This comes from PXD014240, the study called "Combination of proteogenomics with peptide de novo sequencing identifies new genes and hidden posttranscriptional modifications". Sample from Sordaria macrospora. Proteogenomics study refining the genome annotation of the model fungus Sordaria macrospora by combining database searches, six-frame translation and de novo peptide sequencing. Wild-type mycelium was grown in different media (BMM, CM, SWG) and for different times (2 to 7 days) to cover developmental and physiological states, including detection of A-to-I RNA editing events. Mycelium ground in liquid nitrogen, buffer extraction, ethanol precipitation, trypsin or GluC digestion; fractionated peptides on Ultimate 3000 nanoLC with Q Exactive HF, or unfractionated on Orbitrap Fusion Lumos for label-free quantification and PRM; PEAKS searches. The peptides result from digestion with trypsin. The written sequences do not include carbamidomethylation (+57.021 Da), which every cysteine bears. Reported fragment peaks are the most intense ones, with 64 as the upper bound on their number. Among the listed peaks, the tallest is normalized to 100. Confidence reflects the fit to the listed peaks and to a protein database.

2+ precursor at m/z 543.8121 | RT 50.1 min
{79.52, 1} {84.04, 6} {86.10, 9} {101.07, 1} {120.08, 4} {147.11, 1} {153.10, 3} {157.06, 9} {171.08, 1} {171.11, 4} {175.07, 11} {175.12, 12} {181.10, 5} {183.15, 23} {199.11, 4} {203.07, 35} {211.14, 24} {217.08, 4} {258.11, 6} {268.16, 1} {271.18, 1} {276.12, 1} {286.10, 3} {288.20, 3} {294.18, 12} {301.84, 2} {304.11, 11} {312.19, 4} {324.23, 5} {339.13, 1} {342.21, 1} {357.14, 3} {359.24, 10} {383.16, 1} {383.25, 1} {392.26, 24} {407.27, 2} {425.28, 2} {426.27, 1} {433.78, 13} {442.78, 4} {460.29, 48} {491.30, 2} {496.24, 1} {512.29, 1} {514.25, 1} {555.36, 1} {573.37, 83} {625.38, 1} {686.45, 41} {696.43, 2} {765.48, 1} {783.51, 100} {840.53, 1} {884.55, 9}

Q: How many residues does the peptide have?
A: A total of 10 residues.

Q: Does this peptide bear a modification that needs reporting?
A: None.

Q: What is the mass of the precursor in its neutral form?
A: Take the m/z, subtract 1.00728, multiply what remains by 2, and you get 1085.610 Da.

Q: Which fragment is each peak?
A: 175.12 -> y1, 288.20 -> y2, 359.24 -> y3, 460.29 -> y4, 573.37 -> y5, 686.45 -> y6, 783.51 -> y7, 392.26 -> y7++, 884.55 -> y8, 442.78 -> y8++, 203.07 -> b2, 304.11 -> b3, 514.25 -> b5, 271.18 -> y2-NH3, 342.21 -> y3-NH3, 555.36 -> y5-H2O, 383.25 -> y7-H2O++, 433.78 -> y8-H2O++, 286.10 -> b3-H2O, 383.16 -> b4-H2O, 496.24 -> b5-H2O, 175.07 -> a2, 276.12 -> a3, 171.11 -> int TP-CO, 181.10 -> int TP-H2O, 183.15 -> int PL-CO, 199.11 -> int TP, 211.14 -> int PL, 217.08 -> int DT, 294.18 -> int TPL-H2O, 312.19 -> int TPL, 324.23 -> int PLL, 425.28 -> int TPLL, 86.10 -> imm(L/I)

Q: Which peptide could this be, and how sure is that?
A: SDTPLLTAIR - very strong

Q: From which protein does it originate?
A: Ankyrin repeat protein (SMACR_04900, A0A8S8ZRJ0), residues 815 to 824.